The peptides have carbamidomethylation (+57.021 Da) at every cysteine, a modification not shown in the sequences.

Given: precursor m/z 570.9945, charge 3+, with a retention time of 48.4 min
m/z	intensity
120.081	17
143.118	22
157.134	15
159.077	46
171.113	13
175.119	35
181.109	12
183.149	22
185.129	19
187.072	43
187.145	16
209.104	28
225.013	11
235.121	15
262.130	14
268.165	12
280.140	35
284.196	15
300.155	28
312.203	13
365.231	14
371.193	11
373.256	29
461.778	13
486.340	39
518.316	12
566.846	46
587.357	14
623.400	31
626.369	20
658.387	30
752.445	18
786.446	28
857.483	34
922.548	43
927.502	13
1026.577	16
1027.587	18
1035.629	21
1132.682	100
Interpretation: DALAAHPLGLEHLVVR
Estimated confidence: confident
Runners-up: -
Modified residues: none
Molecular formula: C77H127N23O21
Monoisotopic mass: 1709.9577 Da
Mass error: +2.3 ppm
Share of listed intensity explained: 70%
Bonds covered: 11 of 15
Residues whose order the peaks leave open: D1-A2, A5-H6, G9-L10
Peak labels: 157.134 -> internal AL-CO, 159.077 -> a2, 175.119 -> y1, 181.109 -> internal AH-CO, 185.129 -> internal AL, 187.072 -> b2, 209.104 -> internal AH, 235.121 -> internal HP, 268.165 -> internal PLG, 280.140 -> internal AAH, 300.155 -> b3, 312.203 -> y5(2+), 371.193 -> b4, 373.256 -> y3, 461.778 -> y8(2+), 486.340 -> y4, 518.316 -> y9(2+), 566.846 -> y10(2+), 623.400 -> y5, 626.369 -> y11-H2O(2+), 752.445 -> y6, 922.548 -> y8, 1035.629 -> y9, 1132.682 -> y10
Likely interfering peptide: LGLAQAELLGR, 2+, precursor 570.84. Ions: 171.113 -> b2, 284.196 -> b3, 658.387 -> y6, 786.446 -> y7, 857.483 -> y8, 1027.587 -> y10

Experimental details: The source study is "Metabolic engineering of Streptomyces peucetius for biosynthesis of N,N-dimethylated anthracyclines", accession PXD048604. The sample derives from Streptomyces peucetius subsp. caesius. Protein digestion was performed with trypsin. Run on Q Exactive HF, fragmented with HCD.